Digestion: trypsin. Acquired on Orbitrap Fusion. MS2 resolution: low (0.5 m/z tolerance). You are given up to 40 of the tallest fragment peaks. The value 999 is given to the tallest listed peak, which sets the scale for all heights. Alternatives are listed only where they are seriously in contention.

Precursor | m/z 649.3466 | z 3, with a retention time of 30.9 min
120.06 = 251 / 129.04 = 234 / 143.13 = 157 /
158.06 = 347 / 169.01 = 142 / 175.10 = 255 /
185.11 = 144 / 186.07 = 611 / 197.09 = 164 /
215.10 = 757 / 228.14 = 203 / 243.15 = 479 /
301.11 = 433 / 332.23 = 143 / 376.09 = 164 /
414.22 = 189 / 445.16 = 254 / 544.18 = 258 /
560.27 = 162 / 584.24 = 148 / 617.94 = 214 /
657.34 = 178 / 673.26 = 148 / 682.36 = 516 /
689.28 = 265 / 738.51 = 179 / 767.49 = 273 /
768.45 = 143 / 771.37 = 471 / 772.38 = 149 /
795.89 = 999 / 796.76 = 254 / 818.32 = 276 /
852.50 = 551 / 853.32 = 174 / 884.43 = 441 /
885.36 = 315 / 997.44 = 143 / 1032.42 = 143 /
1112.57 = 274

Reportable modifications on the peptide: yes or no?
No reportable modification.

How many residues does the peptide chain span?
It has 17 residues.

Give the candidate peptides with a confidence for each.
ELLGGIEDSTLESWIKR, 0.99

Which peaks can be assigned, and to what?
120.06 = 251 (unassigned) / 129.04 = 234 (unassigned) / 143.13 = 157 (unassigned) /
158.06 = 347 (y1-17) / 169.01 = 142 (unassigned) / 175.10 = 255 (y1) /
185.11 = 144 (unassigned) / 186.07 = 611 (unassigned) / 197.09 = 164 (unassigned) /
215.10 = 757 (a2) / 228.14 = 203 (unassigned) / 243.15 = 479 (b2) /
301.11 = 433 (unassigned) / 332.23 = 143 (unassigned) / 376.09 = 164 (unassigned) /
414.22 = 189 (b8(2+)) / 445.16 = 254 (unassigned) / 544.18 = 258 (unassigned) /
560.27 = 162 (y9(2+)) / 584.24 = 148 (y4-18) / 617.94 = 214 (y10(2+)) /
657.34 = 178 (unassigned) / 673.26 = 148 (b13(2+) or y11-18(2+)) / 682.36 = 516 (y11(2+)) /
689.28 = 265 (y5) / 738.51 = 179 (unassigned) / 767.49 = 273 (y13(2+)) /
768.45 = 143 (unassigned) / 771.37 = 471 (unassigned) / 772.38 = 149 (unassigned) /
795.89 = 999 (y14(2+)) / 796.76 = 254 (unassigned) / 818.32 = 276 (y6) /
852.50 = 551 (y15(2+)) / 853.32 = 174 (unassigned) / 884.43 = 441 (unassigned) /
885.36 = 315 (unassigned) / 997.44 = 143 (b10-18) / 1032.42 = 143 (y8) /
1112.57 = 274 (unassigned)

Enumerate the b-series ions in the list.
b2 and b8.

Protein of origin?
Eukaryotic translation initiation factor 3 subunit K (eIF3k, Q9W2D9, Drosophila melanogaster), residues 164 to 180.

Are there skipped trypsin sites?
Missed cleavages: 1; C-terminal to K16.